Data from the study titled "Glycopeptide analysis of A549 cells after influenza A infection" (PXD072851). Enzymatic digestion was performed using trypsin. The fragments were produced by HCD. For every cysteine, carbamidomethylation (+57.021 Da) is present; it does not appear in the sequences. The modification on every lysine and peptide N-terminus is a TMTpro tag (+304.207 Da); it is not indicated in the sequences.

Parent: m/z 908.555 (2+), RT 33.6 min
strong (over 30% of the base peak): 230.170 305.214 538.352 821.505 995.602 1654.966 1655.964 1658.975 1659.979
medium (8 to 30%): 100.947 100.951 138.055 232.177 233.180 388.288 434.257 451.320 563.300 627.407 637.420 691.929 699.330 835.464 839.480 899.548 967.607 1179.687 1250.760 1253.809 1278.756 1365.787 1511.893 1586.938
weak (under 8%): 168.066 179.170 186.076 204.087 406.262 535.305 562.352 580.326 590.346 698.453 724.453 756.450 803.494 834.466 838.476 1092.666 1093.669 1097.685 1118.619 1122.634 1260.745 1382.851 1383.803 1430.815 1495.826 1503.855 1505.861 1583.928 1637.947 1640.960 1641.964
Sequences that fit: {"EEKPSVSK": 0.99}
Elemental formula: C62[13C]21H141N13[15N]6O24
Calculated mass: 1815.0923 Da
Share of listed intensity explained: 48%
Organism: Homo sapiens
Order taken from the database: none
Identified fragments: 305.214: cleaved tag; 406.262: a1; 434.257: b1; 451.320: y1; 535.305: a2; 538.352: y2; 562.352: internal EK; 563.300: b2; 590.346: b5++; 627.407: y6++; 637.420: y3; 691.929: y7++; 724.453: y4; 803.494: y5-H2O; 821.505: y5; 899.548: precursor-H2O++; 967.607: a3; 995.602: b3; 1179.687: b5; 1250.760: a6; 1253.809: y6; 1260.745: b6-H2O; 1278.756: b6; 1365.787: b7; 1382.851: y7